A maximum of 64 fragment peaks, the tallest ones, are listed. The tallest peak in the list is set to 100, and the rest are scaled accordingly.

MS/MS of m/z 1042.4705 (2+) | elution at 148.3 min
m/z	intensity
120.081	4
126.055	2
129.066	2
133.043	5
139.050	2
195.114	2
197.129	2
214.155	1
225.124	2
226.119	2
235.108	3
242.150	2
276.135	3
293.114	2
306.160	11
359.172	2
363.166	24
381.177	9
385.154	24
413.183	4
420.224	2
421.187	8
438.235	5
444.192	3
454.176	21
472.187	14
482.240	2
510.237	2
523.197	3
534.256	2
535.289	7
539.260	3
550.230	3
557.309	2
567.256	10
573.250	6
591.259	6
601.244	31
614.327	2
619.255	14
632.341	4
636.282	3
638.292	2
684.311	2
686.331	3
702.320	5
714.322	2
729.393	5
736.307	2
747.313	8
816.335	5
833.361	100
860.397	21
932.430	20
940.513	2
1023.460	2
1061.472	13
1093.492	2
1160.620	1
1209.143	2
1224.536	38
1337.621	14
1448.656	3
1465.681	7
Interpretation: [Gln->pyro-Glu]-QLC[Carbamidomethyl]SFQIYEVPWEDRM
Assignment confidence: very high, 99%
Could also be: nothing close
Molecular formula: C94H134N22O28S2; Calculated mass: 2082.9179 Da; Matched intensity: 82%; Protein: Cystatin-SA (CST2, P09228); Precursor neutral mass: 2082.926 Da; Order taken from the database: Q1-L2, R15-M16
Peaks accounted for:
y2: 306.16
y3: 421.19
y4: 550.23
y5: 736.31
y6: 833.36
y7: 932.43
y8: 1061.47
y9: 1224.54
y10: 1337.62
y11: 1465.68
b2: 225.12
b3: 385.15
b4: 472.19
b5: 619.26
b6: 747.31
b7: 860.40
b8: 1023.46
y6-NH3: 816.34
y11-NH3: 1448.66
b4-H2O: 454.18
b5-H2O: 601.24
a2: 197.13
a4: 444.19
a5: 591.26
internal-QI-CO: 214.16
internal-SF: 235.11
internal-QI: 242.15
internal-FQ: 276.14
internal-YE: 293.11
internal-SFQ: 363.17
internal-PWE: 413.18
internal-C[Carbamidomethyl]SFQ: 523.20
internal-QIYE: 534.26
internal-PWEDR: 684.31
Imm-F: 120.08
Imm-C(cam): 133.04

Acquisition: Organism: Homo sapiens. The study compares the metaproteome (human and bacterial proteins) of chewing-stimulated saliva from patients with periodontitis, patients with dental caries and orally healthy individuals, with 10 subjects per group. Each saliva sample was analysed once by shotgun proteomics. Conditions of this sample: material: stimulated saliva; extract: LysC and trypsin digest; method: nano-LC C18 reversed phase, Q Exactive HF, top12 DDA HCD. Fragmentation by HCD.